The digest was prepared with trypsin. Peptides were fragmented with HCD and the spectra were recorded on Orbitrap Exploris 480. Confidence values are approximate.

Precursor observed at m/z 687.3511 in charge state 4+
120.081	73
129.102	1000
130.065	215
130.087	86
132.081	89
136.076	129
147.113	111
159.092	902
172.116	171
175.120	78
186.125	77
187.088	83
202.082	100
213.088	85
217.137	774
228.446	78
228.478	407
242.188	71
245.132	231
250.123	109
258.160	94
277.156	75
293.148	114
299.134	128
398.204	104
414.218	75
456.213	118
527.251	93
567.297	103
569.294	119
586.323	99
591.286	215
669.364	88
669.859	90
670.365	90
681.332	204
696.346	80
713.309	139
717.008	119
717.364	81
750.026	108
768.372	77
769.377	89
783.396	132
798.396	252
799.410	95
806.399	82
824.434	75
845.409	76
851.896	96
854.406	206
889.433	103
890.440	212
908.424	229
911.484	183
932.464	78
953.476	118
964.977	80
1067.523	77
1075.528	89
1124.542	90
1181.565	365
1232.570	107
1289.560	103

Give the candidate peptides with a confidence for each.
* KLETNPDIKPSNVEPMEKEFGLCK [0.99]

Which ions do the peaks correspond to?
y1 +K (147.11), y2 +C (250.12), y5 +FGL (567.30), y6 +E (696.35), y7 +K (824.43), y8 +E (953.48), y10 +PM (1181.57), y10(2+) (591.29), y15(2+) (854.41), b2 +KL (242.19), b5 +ETN (586.32), b7 +PD (798.40), b8 +I (911.48), b12(2+) (669.36), y1-H2O (129.10), y1-NH3 (130.09), y15-H2O(2+) (845.41), b5-NH3 (569.29), PSN internal (299.13), PSNV internal (398.20), imm(F) (120.08)

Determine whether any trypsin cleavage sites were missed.
Uncut after K1 and K18; total 2.

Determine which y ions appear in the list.
y1, y2, y5, y6, y7, y8, y10 and y15.

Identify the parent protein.
Guanine nucleotide-binding protein-like 3 (GNL3, Q9BVP2), residues 91 to 114.